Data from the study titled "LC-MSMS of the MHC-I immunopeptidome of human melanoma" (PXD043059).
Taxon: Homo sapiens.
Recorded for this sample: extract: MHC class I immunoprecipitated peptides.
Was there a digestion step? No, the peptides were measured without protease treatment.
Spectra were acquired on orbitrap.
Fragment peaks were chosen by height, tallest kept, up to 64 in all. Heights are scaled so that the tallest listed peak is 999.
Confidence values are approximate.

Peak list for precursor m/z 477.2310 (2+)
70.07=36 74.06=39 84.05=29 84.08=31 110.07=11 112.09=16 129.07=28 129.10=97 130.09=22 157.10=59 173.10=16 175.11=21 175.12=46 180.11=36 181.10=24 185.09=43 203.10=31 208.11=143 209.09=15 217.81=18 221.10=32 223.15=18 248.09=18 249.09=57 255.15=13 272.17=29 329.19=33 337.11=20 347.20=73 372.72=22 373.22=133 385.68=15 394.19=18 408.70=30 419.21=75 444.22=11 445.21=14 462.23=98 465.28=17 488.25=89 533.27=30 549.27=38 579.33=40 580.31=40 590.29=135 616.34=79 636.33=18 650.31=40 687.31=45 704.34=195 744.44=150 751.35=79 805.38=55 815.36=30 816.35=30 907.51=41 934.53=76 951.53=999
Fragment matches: 751.35 (y7), 175.12 (y1), 185.09 (b2-H2O), 650.31 (y6), 74.06 (a1), 549.27 (y5), 203.10 (b2), 84.05 (immonium E-H2O), 175.11 (a2), 112.09 (immonium R-NH3)
Candidate peptides: {"TTTTETSGR": "90%"}
Theoretical neutral mass: 952.4462 Da
Error: +1.4 ppm
Intensity explained: 10%
Bond coverage: 4 of 8
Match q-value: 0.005
Source protein: POC1 centriolar protein homolog B (POC1B, Q8TC44)
Protein's organism: Homo sapiens
Measured neutral mass: 952.447 Da
Order not fixed by the main ion series: E5-G8
Probably co-isolated: M(+15.99)TNGADTAR (2+), giving 249.09 (b2), 347.20 (y3), 462.23 (y4), 533.27 (y5), 590.29 (y6), 704.34 (y7), 805.38 (y8)